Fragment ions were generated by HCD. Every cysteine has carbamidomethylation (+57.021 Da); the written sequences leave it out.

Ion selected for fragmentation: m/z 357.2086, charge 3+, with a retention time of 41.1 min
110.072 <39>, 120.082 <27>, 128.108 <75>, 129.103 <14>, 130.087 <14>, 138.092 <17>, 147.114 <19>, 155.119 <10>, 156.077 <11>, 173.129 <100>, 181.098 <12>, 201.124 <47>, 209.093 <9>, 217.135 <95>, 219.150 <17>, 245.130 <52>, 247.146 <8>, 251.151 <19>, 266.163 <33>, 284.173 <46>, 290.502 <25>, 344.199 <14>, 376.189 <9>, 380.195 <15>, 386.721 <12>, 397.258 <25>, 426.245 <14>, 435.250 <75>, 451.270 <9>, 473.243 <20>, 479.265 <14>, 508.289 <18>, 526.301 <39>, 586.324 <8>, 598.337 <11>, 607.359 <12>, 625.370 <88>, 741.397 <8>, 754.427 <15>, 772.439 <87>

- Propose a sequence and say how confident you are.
  VTPFVELHK
Probability: 99%

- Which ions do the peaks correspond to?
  [(147.114, "y1"), (284.173, "y2"), (397.258, "y3"), (526.301, "y4"), (625.370, "y5"), (772.439, "y6"), (386.721, "y6++"), (435.250, "y7++"), (290.502, "y7+++"), (201.124, "b2"), (129.103, "y1-H2O"), (130.087, "y1-NH3"), (266.163, "y2-H2O"), (508.289, "y4-H2O"), (607.359, "y5-H2O"), (754.427, "y6-H2O"), (426.245, "y7-H2O++"), (173.129, "a2"), (217.135, "int. PF-CO"), (219.150, "int. FV-CO"), (245.130, "int. PF"), (247.146, "int. FV"), (251.151, "int. LH"), (344.199, "int. PFV"), (376.189, "int. FVE"), (380.195, "int. ELH"), (473.243, "int. PFVE"), (479.265, "int. VELH"), (586.324, "int. PFVEL"), (110.072, "imm(H)"), (120.082, "imm(F)")]